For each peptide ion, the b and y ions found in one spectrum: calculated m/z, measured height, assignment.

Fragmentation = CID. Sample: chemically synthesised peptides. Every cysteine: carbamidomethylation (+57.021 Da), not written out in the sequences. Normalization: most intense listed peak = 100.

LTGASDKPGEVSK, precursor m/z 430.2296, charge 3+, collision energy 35
[147.113, 1] <y1>
[215.139, 13] <b2>
[234.145, 1] <y2>
[260.142, 1] <y5++>
[272.160, 1] <b3>
[308.669, 1] <y6++>
[333.213, 1] <y3>
[337.179, 1] <b7++>
[343.198, 1] <b4>
[372.716, 1] <y7++>
[385.706, 1] <b8++>
[430.230, 1] <b5>
[462.256, 1] <y4>
[473.746, 6] <y9++>
[509.264, 3] <y10++>
[519.277, 1] <y5>
[537.775, 100] <y11++>
[545.257, 1] <b6>
[571.788, 1] <b12++>
[588.299, 24] <y12++>
[616.330, 2] <y6>
[673.352, 1] <b7>
[744.425, 1] <y7>
[770.404, 1] <b8>
[859.452, 1] <y8>
[946.484, 1] <y9>
[956.468, 1] <b10>

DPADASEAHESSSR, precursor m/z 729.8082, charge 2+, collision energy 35
[284.124, 7] <b3>
[399.151, 10] <b4>
[436.215, 5] <y4>
[447.683, 4] <b9++>
[470.188, 2] <b5>
[530.736, 2] <y10++>
[565.258, 9] <y5>
[588.250, 11] <y11++>
[599.236, 1] <b12++>
[672.295, 100] <y13++>
[702.317, 34] <y6>
[757.300, 8] <b8>
[773.354, 10] <y7>
[894.359, 7] <b9>
[902.396, 9] <y8>
[989.428, 21] <y9>
[1060.465, 12] <y10>
[1175.492, 3] <y11>

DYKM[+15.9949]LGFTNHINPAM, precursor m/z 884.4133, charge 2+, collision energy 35
[279.098, 1] <b2>
[318.148, 23] <y3>
[407.193, 4] <b3>
[432.191, 13] <y4>
[436.205, 1] <b7++>
[449.216, 1] <y8++>
[522.750, 1] <y9++>
[545.275, 2] <y5>
[551.261, 1] <y10++>
[554.228, 6] <b4>
[612.279, 3] <b10++>
[667.312, 17] <b5>
[668.821, 14] <b11++>
[681.321, 3] <y12++>
[682.334, 15] <y6>
[724.333, 6] <b6>
[725.843, 19] <b12++>
[745.368, 21] <y13++>
[774.369, 11] <b13++>
[796.377, 20] <y7>
[809.888, 68] <b14++>
[826.900, 100] <y14++>
[871.402, 10] <b7>
[897.425, 16] <y8>
[972.450, 6] <b8>
[1044.493, 15] <y9>
[1086.492, 7] <b9>
[1101.515, 44] <y10>
[1214.599, 19] <y11>
[1223.551, 8] <b10>
[1336.635, 31] <b11>
[1361.634, 17] <y12>
[1450.678, 50] <b12>
[1489.729, 2] <y13>
[1547.731, 1] <b13>
[1618.768, 1] <b14>

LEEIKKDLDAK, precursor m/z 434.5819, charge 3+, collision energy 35
[147.113, 3] <y1>
[218.150, 57] <y2>
[243.134, 23] <b2>
[333.177, 1] <y3>
[345.195, 2] <y6++>
[371.229, 2] <b6++>
[372.177, 7] <b3>
[409.243, 2] <y7++>
[428.742, 4] <b7++>
[446.261, 3] <y4>
[465.785, 7] <y8++>
[485.261, 4] <b4>
[485.284, 4] <b8++>
[530.306, 34] <y9++>
[542.798, 100] <b9++>
[561.288, 5] <y5>
[578.316, 3] <b10++>
[594.827, 42] <y10++>
[613.356, 1] <b5>
[689.383, 2] <y6>
[741.451, 1] <b6>
[817.478, 1] <y7>
[856.477, 1] <b7>
[969.562, 1] <b8>

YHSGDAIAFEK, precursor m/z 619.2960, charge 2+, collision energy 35
[276.155, 2] <y2>
[301.130, 55] <b2>
[316.127, 1] <b6++>
[388.162, 7] <b3>
[397.208, 1] <y7++>
[423.224, 3] <y3>
[445.183, 1] <b4>
[469.235, 1] <y9++>
[481.722, 1] <b9++>
[494.261, 6] <y4>
[537.764, 30] <y10++>
[546.243, 1] <b10++>
[560.210, 4] <b5>
[607.345, 2] <y5>
[631.247, 1] <b6>
[678.382, 8] <y6>
[744.331, 4] <b7>
[793.409, 1] <y7>
[815.368, 4] <b8>
[850.430, 21] <y8>
[937.463, 100] <y9>
[962.437, 4] <b9>
[1074.521, 1] <y10>
[1091.479, 5] <b10>

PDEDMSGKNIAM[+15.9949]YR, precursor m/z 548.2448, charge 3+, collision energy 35
[175.119, 1] <y1>
[213.087, 14] <b2>
[243.112, 1] <y3++>
[278.631, 1] <y4++>
[335.173, 2] <y5++>
[338.182, 5] <y2>
[342.130, 10] <b3>
[392.195, 3] <y6++>
[430.676, 3] <b8++>
[456.242, 5] <y7++>
[457.157, 32] <b4>
[484.753, 9] <y8++>
[485.218, 15] <y3>
[487.698, 12] <b9++>
[528.269, 20] <y9++>
[544.240, 1] <b10++>
[556.255, 57] <y4>
[579.758, 2] <b11++>
[588.197, 10] <b5>
[593.789, 69] <y10++>
[651.302, 27] <y11++>
[653.276, 2] <b12++>
[669.339, 32] <y5>
[675.229, 10] <b6>
[715.824, 100] <y12++>
[732.250, 7] <b7>
[734.808, 1] <b13++>
[773.337, 95] <y13++>
[783.382, 39] <y6>
[860.345, 25] <b8>
[911.477, 1] <y7>
[968.498, 2] <y8>
[974.388, 4] <b9>
[1055.530, 2] <y9>
[1087.472, 1] <b10>
[1158.510, 1] <b11>
[1186.571, 1] <y10>
[1301.598, 1] <y11>
[1305.545, 1] <b12>